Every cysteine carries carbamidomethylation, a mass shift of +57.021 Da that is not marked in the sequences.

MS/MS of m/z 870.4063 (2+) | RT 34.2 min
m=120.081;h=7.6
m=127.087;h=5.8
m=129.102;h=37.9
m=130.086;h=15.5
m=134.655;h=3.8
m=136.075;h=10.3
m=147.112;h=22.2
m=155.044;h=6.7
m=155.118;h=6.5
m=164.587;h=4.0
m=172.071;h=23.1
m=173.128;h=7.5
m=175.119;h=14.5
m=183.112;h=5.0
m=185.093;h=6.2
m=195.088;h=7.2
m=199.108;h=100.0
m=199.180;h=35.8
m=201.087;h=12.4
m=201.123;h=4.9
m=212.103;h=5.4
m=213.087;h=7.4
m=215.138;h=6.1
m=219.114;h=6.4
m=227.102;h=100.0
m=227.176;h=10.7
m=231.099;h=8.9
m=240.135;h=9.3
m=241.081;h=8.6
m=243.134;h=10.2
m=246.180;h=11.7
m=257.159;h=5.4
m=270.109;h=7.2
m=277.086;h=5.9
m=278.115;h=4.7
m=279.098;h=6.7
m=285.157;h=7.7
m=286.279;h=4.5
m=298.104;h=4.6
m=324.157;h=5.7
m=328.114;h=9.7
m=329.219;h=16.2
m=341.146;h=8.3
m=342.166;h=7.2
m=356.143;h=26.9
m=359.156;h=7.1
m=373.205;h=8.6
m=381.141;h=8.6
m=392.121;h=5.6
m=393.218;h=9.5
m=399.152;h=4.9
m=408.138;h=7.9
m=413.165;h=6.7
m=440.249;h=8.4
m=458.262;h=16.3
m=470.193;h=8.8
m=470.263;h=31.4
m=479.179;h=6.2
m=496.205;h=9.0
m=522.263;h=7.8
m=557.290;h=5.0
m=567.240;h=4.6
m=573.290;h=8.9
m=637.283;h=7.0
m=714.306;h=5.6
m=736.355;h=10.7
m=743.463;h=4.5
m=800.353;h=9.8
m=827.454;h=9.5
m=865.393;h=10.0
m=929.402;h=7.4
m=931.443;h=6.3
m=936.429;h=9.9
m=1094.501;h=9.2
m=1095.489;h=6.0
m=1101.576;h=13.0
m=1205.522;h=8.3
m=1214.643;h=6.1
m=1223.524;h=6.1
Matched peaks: 147.112: y1, 246.180: y2, 393.218: y3, 522.263: y4, 637.283: y5, 800.353: y6, 929.402: y7, 227.176: b2, 129.102: y1-H2O, 130.086: y1-NH3, 329.219: y3-CH4SO, 458.262: y4-CH4SO, 573.290: y5-CH4SO, 736.355: y6-CH4SO, 865.393: y7-CH4SO, 936.429: y8-CH4SO, 1094.501: y10-CH4SO, 199.180: a2, 136.075: imm Y
Best hit: LLPEEGTAEYDEM(ox)VK (99%)
Mods: oxidation on M13
Calculated mass: 1738.7971 Da
Precursor error: +0.5 ppm
Bond coverage: 8 of 14
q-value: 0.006
Neutral mass: 1738.798 Da

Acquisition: Protein cleavage by trypsin. MS2 fragmentation method: HCD.